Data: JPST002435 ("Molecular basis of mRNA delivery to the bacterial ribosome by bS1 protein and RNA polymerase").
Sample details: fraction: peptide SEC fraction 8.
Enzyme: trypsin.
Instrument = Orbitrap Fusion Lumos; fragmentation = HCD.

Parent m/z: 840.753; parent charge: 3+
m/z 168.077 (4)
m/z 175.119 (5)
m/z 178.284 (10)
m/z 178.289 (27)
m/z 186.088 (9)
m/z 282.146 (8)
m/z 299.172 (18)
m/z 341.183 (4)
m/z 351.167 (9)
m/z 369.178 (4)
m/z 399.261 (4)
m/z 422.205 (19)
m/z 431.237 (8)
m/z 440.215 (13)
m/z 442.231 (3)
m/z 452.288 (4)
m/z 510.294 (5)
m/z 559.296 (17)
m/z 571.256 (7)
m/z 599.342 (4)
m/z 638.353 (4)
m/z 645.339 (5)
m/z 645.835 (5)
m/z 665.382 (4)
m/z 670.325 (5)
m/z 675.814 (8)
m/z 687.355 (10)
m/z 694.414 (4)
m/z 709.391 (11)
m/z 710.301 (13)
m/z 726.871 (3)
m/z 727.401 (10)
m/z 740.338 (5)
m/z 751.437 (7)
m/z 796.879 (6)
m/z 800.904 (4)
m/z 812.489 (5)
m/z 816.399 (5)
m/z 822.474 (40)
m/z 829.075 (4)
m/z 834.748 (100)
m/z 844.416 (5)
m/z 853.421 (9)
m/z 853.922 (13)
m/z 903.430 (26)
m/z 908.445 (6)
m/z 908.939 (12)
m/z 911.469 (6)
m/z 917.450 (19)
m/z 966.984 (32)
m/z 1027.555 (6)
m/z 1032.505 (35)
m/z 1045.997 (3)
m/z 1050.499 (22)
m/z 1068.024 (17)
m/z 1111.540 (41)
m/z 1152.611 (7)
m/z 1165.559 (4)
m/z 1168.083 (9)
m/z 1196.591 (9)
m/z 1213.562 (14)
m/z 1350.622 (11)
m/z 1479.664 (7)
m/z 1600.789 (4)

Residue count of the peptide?
The peptide is 23 residues long.

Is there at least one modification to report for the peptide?
No reportable modification.

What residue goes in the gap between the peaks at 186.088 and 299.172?
gap=113.084; residue=leucine or isoleucine (L/I); residue mass=113.084

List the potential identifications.
QGLSAMVQLLEHYFSEQGAGQAR, firm, 99%

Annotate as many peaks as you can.
m/z 168.077: b2-H2O
m/z 175.119: y1
m/z 186.088: b2
m/z 282.146: b3-NH3
m/z 299.172: b3
m/z 369.178: b4-NH3
m/z 431.237: y4
m/z 440.215: b5-NH3
m/z 559.296: y6
m/z 571.256: b6-NH3
m/z 645.339: b12-H2O++
m/z 645.835: b12-NH3++
m/z 670.325: b7-NH3
m/z 675.814: y12++
m/z 687.355: b7
m/z 726.871: b13-H2O++
m/z 740.338: y13++
m/z 796.879: y14++
m/z 800.904: b14-NH3++
m/z 816.399: y8
m/z 834.748: prec-H2O+++
m/z 844.416: b15-NH3++
m/z 853.421: y15++
m/z 853.922: y15++ isotope
m/z 903.430: y9
m/z 908.445: b16-H2O++
m/z 908.939: b16-NH3++
m/z 911.469: b9-NH3
m/z 917.450: b16++
m/z 966.984: y17++
m/z 1032.505: y18++
m/z 1050.499: y10
m/z 1068.024: y19++
m/z 1111.540: y20++
m/z 1152.611: b11-H2O
m/z 1168.083: y21++
m/z 1196.591: y22++
m/z 1213.562: y11
m/z 1350.622: y12
m/z 1479.664: y13
m/z 1600.789: b14-NH3

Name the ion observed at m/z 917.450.
The peak at m/z 917.450 is the ion b16++, which here means the first 16 residues (QGLSAMVQLLEHYFSE), charge 2+.

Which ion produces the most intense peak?
m/z 834.748 is prec-H2O+++: the whole peptide after loss of water.